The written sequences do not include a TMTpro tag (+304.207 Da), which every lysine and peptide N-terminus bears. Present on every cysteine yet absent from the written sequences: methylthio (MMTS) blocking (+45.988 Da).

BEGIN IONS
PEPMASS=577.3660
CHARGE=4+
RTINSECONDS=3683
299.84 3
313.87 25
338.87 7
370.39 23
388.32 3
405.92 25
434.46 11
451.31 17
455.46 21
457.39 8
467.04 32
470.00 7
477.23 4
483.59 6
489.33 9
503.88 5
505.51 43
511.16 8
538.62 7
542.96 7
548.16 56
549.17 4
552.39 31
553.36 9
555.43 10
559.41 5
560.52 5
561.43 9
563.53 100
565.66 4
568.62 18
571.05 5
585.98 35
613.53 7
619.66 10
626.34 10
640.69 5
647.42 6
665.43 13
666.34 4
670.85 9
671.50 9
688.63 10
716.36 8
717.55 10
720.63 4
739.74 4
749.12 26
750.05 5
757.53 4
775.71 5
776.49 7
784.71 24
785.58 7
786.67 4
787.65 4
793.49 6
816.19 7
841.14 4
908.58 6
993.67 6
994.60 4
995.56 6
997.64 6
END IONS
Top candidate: IAHLAGVKDQLTK
Match confidence: confident
Next best: -
PTMs: only the fixed ones
Chemical formula: C86[13C]21H183N21[15N]6O27
Calculated mass: 2305.4303 Da
Precursor mass error: +2.0 ppm
Matched intensity: 55%
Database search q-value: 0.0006
Protein: Nucleoprotein TPR (TPR, P12270)
Location: 1564-1576
Protein's organism: Homo sapiens
Precursor neutral mass: 2305.435 Da
Stretches of unproven order: I1-A2
What each peak is: 451.31 y1, 552.39 y2, 665.43 y3, 793.49 y4, 908.58 y5, 670.85 y6++, 720.63 y7++, 749.12 y8++, 784.71 y9++, 841.14 y10++, 489.33 b2, 626.34 b3, 313.87 b3++, 370.39 b4++, 405.92 b5++, 434.46 b6++, 467.04 b8+++, 757.53 b9++, 505.51 b9+++, 548.16 b10+++, 585.98 b11+++, 619.66 b12+++, 647.42 y3-H2O, 553.36 y2 isotope, 666.34 y3 isotope

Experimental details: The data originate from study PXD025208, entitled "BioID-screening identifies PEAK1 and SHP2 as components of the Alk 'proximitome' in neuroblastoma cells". Organism: Homo sapiens. The study used BioID proximity labelling to identify proteins near the receptor tyrosine kinase ALK in neuroblastoma cells. Cells expressing inducible ALK-BirA* fusions were stimulated with ALKAL ligands with or without the ALK inhibitor lorlatinib. Biotinylated proteins were pulled down and quantified by TMT multiplexing. Experimental condition: strain: neuroblastoma cell line expressing inducible ALK-BirA*; material: cells; extract: streptavidin pull-down of biotinylated proteins. Proteolysis was carried out with trypsin. Fragmentation was carried out by CID, with Orbitrap Fusion Lumos as the instrument. Fragments were measured at unit resolution, so match them within 0.5 m/z.